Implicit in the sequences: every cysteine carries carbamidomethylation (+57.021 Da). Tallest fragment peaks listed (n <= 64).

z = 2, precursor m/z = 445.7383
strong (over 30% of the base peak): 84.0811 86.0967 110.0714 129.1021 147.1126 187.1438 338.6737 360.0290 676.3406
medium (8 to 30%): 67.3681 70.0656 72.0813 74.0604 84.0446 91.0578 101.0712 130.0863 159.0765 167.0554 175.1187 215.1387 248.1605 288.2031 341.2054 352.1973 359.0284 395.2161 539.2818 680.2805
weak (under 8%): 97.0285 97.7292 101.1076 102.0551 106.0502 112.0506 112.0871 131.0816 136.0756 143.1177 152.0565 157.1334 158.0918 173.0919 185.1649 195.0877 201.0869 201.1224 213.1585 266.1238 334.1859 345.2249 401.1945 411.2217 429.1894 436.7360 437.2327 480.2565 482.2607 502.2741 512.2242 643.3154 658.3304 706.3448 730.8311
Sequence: TLHGAYTK - 99%
Modified residues: none; Cleavages seen: 7 of 7; Protein: Dedicator of cytokinesis protein 11 (DOCK11, Q5JSL3); Taxon: Homo sapiens; Precursor neutral mass: 889.462 Da; Order not shown by the fragments: none
Annotation: a1 (74.0604), imm. K-17 (84.0811), imm. L/I (86.0967), imm. K (101.1076), imm. H (110.0714), y1-18 (129.1021), y1-17 (130.0863), imm. Y (136.0756), y1 (147.1126), a2 (187.1438), int(HG) (195.0877), b2 (215.1387), y2 (248.1605), int(HGA) (266.1238), b3-18 (334.1859), y6^2 (338.6737), b3 (352.1973), y7^2 (395.2161), y3 (411.2217), int(HGAY) (429.1894), precursor-18^2 (436.7360), b5 (480.2565), y4 (482.2607), y5 (539.2818), b6 (643.3154), y6-18 (658.3304), y6 (676.3406)

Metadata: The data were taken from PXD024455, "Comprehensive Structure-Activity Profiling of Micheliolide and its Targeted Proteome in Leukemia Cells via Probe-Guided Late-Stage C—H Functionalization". Source species: Homo sapiens. Conditions of this sample: strain: M9-ENL1; material: cell lysate; extract: neutravidin pull-down with biotinylated micheliolide probe. Enzymatic digestion was performed using trypsin. Precursors were fragmented using HCD; instrument: Q Exactive Plus.